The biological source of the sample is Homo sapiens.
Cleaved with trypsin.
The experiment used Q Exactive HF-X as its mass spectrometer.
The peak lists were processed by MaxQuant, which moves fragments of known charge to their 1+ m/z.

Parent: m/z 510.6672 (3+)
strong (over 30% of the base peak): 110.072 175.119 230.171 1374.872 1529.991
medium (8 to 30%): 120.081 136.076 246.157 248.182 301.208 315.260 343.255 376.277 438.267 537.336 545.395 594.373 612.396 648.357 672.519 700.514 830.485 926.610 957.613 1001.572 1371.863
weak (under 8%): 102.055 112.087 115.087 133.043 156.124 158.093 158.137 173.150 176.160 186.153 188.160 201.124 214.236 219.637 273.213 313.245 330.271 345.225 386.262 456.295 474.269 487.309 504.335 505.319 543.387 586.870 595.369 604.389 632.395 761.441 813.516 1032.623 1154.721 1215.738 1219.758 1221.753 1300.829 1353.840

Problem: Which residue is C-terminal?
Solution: It is lysine (K).

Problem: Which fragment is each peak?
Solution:
cleaved tag	230.171
parent	1529.991
y5	830.485
y1	376.277
b2	700.514
a2	672.519
b1	343.255
b4	926.610
y6(2+)	594.373
a1	315.260
y3	604.389
y2	505.319
imm E	102.055
b6	1154.721
b5-H2O(2+)	504.335
y2-H2O	487.309

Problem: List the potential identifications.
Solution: [TMT6plex]-LK[TMT6plex]PEVEK[TMT6plex]
Est. probability: 95%

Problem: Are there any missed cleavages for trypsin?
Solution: Count: 0.

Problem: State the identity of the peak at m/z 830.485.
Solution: The ion observed at m/z 830.485 is y5. It represents the last 5 residues (PEVEK), charge 1+.

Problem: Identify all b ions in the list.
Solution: b1, b2, b4 and b6.